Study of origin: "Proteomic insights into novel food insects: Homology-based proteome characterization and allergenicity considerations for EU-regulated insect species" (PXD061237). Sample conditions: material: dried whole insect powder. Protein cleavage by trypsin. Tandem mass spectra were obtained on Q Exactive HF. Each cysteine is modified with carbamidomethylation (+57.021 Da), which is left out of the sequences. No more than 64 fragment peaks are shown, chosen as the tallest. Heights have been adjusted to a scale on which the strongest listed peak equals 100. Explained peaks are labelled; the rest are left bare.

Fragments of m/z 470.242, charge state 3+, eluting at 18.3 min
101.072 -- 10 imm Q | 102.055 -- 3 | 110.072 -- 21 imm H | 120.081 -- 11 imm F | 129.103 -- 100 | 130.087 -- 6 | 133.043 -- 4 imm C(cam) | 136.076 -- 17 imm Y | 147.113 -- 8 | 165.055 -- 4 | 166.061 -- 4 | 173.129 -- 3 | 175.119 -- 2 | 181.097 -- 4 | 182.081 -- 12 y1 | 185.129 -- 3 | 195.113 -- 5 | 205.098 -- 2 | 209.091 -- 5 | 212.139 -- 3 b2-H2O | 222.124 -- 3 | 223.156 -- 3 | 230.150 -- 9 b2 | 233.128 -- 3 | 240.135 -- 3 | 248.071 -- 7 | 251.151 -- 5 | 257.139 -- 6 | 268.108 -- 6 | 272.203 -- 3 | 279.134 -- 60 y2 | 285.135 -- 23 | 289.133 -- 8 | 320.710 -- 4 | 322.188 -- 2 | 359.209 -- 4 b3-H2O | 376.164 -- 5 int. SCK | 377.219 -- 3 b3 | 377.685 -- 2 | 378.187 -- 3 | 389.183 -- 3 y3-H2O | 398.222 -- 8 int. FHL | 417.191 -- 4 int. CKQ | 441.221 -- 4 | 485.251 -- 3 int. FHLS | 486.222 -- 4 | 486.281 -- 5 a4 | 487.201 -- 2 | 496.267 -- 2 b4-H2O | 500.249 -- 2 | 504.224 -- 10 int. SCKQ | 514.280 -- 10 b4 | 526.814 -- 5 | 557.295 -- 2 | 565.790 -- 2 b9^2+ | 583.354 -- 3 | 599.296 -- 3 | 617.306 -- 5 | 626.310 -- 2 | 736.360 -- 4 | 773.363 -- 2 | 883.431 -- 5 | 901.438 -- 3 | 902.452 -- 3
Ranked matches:
- TKFHLSCKQPY (firm)
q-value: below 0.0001